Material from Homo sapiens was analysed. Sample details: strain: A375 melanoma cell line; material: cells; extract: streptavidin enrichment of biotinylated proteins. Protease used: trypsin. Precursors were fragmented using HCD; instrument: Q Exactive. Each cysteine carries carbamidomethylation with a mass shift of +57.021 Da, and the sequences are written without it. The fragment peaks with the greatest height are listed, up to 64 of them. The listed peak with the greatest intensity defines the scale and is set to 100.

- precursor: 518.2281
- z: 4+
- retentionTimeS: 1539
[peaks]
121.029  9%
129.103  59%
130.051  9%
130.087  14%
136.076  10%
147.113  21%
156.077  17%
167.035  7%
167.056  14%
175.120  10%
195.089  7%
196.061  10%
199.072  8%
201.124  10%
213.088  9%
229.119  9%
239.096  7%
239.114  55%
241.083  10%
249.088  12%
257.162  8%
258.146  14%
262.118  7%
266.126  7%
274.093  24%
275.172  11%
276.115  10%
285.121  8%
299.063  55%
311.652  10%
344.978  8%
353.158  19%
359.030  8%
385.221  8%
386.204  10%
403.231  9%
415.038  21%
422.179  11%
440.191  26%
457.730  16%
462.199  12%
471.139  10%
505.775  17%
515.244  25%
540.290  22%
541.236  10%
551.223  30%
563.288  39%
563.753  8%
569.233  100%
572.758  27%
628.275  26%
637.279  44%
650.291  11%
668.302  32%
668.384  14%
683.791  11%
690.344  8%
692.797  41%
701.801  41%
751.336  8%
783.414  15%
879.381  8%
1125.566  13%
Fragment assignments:
| m/z | ion |
|---|---|
| 147.113 | y(1) |
| 275.172 | y(2) |
| 403.231 | y(3) |
| 540.290 | y(4) |
| 668.384 | y(5) |
| 783.414 | y(6) |
| 457.730 | y(7)++ |
| 515.244 | y(8)++ |
| 572.758 | y(9)++ |
| 637.279 | y(10)++ |
| 701.801 | y(11)++ |
| 751.336 | y(12)++ |
| 239.114 | b(2) |
| 353.158 | b(3) |
| 440.191 | b(4) |
| 569.233 | b(5) |
| 285.121 | b(5)++ |
| 668.302 | b(6) |
| 129.103 | y(1)-H2O |
| 130.087 | y(1)-NH3 |
| 257.162 | y(2)-H2O |
| 258.146 | y(2)-NH3 |
| 385.221 | y(3)-H2O |
| 386.204 | y(3)-NH3 |
| 563.753 | y(9)-H2O++ |
| 628.275 | y(10)-H2O++ |
| 692.797 | y(11)-H2O++ |
| 422.179 | b(4)-H2O |
| 551.223 | b(5)-H2O |
| 276.115 | b(5)-H2O++ |
| 650.291 | b(6)-H2O |
| 541.236 | a(5) |
| 201.124 | EV-CO internal |
| 229.119 | EV internal |
| 266.126 | HQ internal |
Candidates, best first:
1. THNSEVEEDDMDKHQQK (confident)
Modified residues: none
Formula: C82H128N26O35S
Calculated mass: 2068.8756 Da
Share of listed intensity explained: 67%
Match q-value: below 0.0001
Taxon: Homo sapiens
Observed mass: 2068.883 Da
Residues whose order the peaks leave open: T1-H2